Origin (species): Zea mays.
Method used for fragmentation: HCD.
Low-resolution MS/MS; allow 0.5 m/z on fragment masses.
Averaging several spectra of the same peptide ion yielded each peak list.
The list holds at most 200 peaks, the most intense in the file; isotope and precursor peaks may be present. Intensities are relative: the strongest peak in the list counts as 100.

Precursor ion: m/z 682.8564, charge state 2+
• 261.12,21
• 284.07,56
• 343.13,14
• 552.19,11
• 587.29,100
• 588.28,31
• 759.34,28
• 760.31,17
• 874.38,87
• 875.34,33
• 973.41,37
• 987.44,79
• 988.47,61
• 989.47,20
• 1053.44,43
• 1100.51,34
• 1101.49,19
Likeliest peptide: TYLIDATPTQNK
Posterior probability: 99%
Other possibilities: none
Chemical formula: C60H97N15O21; Calculated monoisotopic mass: 1363.6983 Da; Share of listed intensity explained: 67%; Backbone bonds with an ion: 6 of 11; Stretches of unproven order: T1-Y2, A6-T7, P8-Q10, N11-K12
Peak labels: 587.29 (y5), 874.38 (y8), 987.44 (y9), 988.47 (y9 13C), 1100.51 (y10), 588.28 (y5 13C), 759.34 (y7), 261.12 (y2), 1101.49 (y10 13C)